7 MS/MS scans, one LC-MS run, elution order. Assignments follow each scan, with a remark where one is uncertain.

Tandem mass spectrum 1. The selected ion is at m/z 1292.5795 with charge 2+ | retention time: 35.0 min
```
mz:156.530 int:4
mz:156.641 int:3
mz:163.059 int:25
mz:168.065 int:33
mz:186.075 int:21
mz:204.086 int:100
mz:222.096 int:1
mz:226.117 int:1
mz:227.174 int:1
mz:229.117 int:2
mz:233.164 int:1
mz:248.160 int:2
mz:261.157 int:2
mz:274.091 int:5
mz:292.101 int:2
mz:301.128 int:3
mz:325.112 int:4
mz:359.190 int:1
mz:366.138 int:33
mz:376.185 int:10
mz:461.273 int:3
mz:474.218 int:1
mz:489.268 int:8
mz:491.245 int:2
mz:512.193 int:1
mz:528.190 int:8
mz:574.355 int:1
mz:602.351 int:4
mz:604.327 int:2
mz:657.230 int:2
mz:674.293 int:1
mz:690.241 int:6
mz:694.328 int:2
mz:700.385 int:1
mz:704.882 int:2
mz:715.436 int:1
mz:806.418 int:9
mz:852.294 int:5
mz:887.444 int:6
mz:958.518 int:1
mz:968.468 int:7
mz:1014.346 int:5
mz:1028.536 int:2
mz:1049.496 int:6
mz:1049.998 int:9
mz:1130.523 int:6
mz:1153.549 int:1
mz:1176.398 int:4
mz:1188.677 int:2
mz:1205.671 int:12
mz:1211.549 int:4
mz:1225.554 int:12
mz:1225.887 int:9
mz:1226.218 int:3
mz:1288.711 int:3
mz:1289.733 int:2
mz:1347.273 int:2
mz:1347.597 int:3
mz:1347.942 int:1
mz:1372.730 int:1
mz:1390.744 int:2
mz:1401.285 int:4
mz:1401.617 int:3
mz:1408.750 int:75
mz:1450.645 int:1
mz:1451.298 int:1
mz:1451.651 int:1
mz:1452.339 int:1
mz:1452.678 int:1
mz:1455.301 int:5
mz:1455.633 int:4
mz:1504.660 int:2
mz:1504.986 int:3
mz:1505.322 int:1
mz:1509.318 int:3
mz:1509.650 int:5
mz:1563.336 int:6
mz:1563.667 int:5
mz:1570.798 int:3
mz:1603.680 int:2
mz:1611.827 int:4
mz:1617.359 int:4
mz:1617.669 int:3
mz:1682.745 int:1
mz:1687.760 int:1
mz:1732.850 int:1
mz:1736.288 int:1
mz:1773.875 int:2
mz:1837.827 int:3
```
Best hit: LDFIILNETK, glycosylated (about 1378 Da of glycan, composition uncertain) 0.90
Observed mass: 2583.144 Da
Ion assignments:
ox HexNAc-2H2O: 168.065
ox HexNAc-H2O: 186.075
ox HexNAc: 204.086
internal II: 227.174
b2: 229.117
internal FI-CO: 233.164
y2: 248.160
internal FI: 261.157
y3-H2O: 359.190
ox HexHexNAc: 366.138
b3: 376.185
a4: 461.273
y4-NH3: 474.218
b4: 489.268
y4: 491.245
ox Hex2HexNAc: 528.190
a5: 574.355
b5: 602.351
y5: 604.327
y6-NH3: 700.385
Y1++: 704.882
b6: 715.436
Y2++: 806.418
Y3++: 887.444
b8: 958.518
Y4++: 968.468
Y5++: 1049.496
Y5++ iso1: 1049.998
Y0: 1205.671
Y1: 1408.750
Y2: 1611.827
Y3: 1773.875

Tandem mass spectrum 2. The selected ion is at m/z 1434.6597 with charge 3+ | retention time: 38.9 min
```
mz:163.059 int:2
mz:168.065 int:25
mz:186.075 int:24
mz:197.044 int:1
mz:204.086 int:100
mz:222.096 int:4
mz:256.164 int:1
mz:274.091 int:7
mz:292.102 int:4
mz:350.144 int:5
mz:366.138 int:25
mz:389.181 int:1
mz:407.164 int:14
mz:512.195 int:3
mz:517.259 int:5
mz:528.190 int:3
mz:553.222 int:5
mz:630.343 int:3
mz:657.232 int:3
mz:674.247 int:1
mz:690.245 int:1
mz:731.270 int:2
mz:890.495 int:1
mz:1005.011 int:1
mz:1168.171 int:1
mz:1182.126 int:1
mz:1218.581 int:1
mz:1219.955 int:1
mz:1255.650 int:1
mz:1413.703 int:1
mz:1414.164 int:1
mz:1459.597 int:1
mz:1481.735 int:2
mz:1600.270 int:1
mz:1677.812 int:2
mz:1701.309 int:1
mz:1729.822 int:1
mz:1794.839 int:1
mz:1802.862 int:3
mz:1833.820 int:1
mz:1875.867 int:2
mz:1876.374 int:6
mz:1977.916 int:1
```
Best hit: no confident match
Observed mass: 4300.957 Da

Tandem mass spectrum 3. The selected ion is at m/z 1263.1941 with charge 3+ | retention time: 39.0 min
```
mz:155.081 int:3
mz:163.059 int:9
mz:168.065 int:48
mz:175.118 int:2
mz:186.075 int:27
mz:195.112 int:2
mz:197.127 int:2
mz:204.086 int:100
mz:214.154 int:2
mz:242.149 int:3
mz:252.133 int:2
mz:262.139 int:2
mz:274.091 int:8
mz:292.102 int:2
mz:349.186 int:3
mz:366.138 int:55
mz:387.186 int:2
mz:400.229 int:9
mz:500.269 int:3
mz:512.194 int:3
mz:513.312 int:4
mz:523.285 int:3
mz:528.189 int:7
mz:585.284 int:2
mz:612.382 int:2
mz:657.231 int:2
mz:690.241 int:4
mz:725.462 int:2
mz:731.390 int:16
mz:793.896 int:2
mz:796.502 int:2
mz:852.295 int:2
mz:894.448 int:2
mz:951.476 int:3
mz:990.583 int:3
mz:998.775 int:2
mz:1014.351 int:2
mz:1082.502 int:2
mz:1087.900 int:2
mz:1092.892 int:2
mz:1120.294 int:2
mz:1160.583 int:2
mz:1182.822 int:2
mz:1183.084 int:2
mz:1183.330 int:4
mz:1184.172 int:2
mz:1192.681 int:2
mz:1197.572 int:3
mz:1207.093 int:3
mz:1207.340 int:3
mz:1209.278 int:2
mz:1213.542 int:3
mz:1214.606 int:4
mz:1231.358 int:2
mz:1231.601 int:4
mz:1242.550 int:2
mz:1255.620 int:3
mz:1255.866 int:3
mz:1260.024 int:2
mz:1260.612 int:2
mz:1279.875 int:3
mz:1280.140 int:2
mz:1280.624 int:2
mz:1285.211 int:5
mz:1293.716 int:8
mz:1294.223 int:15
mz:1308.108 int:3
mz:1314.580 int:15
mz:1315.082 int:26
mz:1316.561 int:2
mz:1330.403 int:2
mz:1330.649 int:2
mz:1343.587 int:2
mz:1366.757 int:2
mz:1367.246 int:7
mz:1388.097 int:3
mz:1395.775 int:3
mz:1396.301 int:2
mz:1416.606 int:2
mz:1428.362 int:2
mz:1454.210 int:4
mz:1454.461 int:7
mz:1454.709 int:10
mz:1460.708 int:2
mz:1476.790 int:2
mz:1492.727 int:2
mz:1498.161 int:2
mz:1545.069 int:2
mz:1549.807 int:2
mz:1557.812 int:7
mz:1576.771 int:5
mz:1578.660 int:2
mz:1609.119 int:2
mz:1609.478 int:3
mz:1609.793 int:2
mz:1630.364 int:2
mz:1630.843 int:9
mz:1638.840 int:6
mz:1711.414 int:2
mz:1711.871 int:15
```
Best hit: unknown
Observed mass: 3786.560 Da

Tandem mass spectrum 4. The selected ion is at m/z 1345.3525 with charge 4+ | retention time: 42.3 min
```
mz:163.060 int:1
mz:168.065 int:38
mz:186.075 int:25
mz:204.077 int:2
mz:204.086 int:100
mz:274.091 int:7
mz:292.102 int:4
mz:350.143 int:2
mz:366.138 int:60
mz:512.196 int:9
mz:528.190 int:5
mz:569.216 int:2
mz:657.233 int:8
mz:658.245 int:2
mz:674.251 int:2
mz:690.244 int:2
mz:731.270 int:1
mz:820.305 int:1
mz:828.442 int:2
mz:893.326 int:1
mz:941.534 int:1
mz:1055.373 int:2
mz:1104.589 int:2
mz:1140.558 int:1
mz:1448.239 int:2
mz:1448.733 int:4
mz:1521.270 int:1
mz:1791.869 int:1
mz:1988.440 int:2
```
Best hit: no confident match
Observed mass: 5377.381 Da

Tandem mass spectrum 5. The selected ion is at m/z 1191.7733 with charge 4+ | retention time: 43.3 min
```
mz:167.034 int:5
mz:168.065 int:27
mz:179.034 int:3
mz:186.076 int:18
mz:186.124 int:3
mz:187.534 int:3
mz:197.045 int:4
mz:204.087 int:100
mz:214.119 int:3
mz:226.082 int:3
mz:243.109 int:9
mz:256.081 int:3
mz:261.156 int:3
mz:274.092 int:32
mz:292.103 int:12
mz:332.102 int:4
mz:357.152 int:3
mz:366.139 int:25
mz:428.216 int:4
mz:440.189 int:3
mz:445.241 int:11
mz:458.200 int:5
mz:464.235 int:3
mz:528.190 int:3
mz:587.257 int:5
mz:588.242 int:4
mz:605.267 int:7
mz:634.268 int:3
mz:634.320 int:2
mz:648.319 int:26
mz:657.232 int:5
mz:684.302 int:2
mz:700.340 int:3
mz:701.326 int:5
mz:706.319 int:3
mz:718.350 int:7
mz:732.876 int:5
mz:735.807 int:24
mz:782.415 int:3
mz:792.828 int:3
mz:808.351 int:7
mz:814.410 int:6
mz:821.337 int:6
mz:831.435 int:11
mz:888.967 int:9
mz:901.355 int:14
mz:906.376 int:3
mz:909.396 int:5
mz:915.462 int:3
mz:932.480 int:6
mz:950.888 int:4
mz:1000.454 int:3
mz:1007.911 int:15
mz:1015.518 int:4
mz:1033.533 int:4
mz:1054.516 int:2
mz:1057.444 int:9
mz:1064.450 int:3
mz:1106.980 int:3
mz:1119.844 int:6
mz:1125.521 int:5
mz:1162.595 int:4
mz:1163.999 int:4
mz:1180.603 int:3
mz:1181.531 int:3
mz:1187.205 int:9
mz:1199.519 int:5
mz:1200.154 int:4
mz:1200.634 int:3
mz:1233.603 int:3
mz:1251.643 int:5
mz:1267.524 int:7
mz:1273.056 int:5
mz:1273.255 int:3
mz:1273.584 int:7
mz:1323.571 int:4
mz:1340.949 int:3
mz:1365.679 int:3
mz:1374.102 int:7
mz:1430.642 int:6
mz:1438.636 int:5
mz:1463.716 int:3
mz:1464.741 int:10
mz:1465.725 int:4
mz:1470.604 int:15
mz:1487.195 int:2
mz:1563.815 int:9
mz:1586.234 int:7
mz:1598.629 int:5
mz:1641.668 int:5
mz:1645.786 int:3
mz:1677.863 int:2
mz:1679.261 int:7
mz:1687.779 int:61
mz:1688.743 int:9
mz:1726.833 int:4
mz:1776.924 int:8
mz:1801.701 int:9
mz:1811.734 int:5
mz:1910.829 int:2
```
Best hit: NQNTFLLTTFANVVNVC(cam)GNPNM(ox)TC(cam)PSNK, glycosylated (about 1591 Da of glycan, composition uncertain), taking the precursor as the M+2 isotope peak 0.90
Observed mass: 4763.064 Da
Ion assignments:
ox HexNAc-2H2O: 168.065
ox HexNAc-H2O: 186.076
ox HexNAc: 204.087
y4-H2O++: 214.119
b2-NH3: 226.082
b2: 243.109
y2: 261.156
internal C(cam)GN: 332.102
b3: 357.152
ox HexHexNAc: 366.139
y4-NH3: 428.216
b4-H2O: 440.189
y4: 445.241
b4: 458.200
ox Hex2HexNAc: 528.190
b5-H2O: 587.257
b5-NH3: 588.242
b5: 605.267
b6-H2O: 700.340
b6-NH3: 701.326
y6: 706.319
b6: 718.350
b7-NH3: 814.410
b7: 831.435
b8-NH3: 915.462
b8: 932.480
y9-CH4SO: 1000.454
b9-H2O: 1015.518
b9: 1033.533
y9: 1064.450
Y1+++: 1125.521
b10-H2O: 1162.595
b10: 1180.603
b11: 1251.643
b12: 1365.679
b13: 1464.741
b14: 1563.815
Y0++: 1586.234
b15: 1677.863
Y1++: 1687.779
b16: 1776.924

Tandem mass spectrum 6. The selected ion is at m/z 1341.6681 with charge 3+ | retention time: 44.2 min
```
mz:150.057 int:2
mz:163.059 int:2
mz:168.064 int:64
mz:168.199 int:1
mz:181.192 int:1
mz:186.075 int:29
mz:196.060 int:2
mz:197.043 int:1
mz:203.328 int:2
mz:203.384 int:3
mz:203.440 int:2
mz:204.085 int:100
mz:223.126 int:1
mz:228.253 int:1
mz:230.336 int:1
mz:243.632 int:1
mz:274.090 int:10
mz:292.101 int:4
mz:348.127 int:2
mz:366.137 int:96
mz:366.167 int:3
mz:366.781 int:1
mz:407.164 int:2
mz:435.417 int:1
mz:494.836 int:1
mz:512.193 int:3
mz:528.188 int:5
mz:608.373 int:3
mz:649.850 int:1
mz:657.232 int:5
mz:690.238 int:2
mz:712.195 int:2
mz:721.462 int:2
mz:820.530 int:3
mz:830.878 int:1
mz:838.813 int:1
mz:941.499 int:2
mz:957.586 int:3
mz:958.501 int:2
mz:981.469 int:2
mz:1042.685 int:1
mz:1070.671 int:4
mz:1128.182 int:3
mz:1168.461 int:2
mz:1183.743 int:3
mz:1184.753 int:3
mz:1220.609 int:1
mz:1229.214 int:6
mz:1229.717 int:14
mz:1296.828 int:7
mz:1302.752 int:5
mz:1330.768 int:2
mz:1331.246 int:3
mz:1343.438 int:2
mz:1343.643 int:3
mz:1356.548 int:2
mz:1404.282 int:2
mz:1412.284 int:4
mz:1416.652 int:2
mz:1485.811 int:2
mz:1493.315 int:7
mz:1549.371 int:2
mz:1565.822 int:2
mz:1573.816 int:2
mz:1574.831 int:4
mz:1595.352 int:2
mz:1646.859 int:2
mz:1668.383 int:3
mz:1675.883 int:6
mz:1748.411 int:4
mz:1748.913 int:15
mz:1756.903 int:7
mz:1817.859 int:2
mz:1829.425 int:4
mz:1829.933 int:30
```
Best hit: APLGGVILVHLIIPGLNETTVK, glycosylated (about 1769 Da of glycan, composition uncertain) 0.90
Observed mass: 4021.982 Da
Ion assignments:
ox HexNAc-2H2O: 168.064
ox HexNAc-H2O: 186.075
ox HexNAc: 204.085
ox HexHexNAc: 366.137
ox HexHexNAcFuc: 512.193
ox Hex2HexNAc: 528.188
b7: 608.373
b8: 721.462
b9: 820.530
y9-NH3: 941.499
b10: 957.586
y9: 958.501
b11: 1070.671
b12: 1183.743
b12 iso1: 1184.753
Y1++: 1229.214
Y1++ iso1: 1229.717
b13: 1296.828
Y2++: 1330.768
Y5++: 1573.816

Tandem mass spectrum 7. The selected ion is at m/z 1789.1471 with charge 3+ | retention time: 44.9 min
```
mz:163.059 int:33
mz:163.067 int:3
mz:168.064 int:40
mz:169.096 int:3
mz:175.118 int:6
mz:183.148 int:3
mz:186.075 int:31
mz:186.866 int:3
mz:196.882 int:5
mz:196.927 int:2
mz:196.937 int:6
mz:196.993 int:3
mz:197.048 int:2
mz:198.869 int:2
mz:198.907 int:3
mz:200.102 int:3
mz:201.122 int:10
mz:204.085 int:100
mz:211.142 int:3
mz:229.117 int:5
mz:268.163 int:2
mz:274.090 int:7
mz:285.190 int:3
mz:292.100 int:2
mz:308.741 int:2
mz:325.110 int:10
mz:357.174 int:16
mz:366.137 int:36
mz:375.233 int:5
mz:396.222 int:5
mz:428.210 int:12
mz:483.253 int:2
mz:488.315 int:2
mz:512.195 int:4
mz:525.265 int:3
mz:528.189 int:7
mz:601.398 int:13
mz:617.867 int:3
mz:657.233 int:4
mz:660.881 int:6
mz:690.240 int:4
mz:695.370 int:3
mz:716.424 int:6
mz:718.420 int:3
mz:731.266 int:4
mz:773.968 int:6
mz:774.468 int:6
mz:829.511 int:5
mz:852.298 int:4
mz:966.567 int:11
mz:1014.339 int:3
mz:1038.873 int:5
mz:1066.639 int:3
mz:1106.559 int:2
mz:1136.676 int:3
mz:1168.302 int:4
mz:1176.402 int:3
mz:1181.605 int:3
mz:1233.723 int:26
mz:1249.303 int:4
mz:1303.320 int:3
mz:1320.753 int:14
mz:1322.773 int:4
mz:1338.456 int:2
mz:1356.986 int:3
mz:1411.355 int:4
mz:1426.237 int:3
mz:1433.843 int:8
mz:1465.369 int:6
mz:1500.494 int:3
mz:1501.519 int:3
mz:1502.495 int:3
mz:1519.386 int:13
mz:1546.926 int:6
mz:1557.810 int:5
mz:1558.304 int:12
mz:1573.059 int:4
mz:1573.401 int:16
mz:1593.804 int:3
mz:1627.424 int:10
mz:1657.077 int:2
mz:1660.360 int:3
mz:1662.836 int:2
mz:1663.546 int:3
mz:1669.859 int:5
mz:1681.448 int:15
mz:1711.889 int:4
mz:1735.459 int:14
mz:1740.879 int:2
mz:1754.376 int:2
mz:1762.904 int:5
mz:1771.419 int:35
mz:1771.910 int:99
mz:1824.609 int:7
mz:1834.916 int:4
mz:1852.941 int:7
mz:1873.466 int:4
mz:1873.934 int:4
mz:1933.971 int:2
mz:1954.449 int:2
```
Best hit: DLQAPLGQSFSC(cam)SNSSIILSPAVHLDLLSLR carrying about 2027 Da of N-glycan of unsettled composition 0.90
Observed mass: 5364.419 Da
Ion assignments:
ox HexNAc-2H2O: 168.064
internal AP: 169.096
y1: 175.118
internal PL-CO: 183.148
ox HexNAc-H2O: 186.075
internal QA: 200.102
a2: 201.122
ox HexNAc: 204.085
internal PL: 211.142
b2: 229.117
internal PLG: 268.163
b3: 357.174
ox HexHexNAc: 366.137
y3: 375.233
internal PLGQ: 396.222
b4: 428.210
internal PLGQS: 483.253
y4: 488.315
b5: 525.265
ox Hex2HexNAc: 528.189
y5: 601.398
y12++: 660.881
b7: 695.370
y6: 716.424
y14++: 773.968
y14++ iso1: 774.468
y7: 829.511
y8: 966.567
y10: 1136.676
y11: 1233.723
y12: 1320.753
Y4+++: 1356.986
y13: 1433.843
y14: 1546.926
Y0++: 1669.859
Y1++: 1771.419
Y1++ iso1: 1771.910

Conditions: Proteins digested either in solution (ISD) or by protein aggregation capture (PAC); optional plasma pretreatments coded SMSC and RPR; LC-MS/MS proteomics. Proteins were digested with trypsin. Spectra were acquired by HCD fragmentation.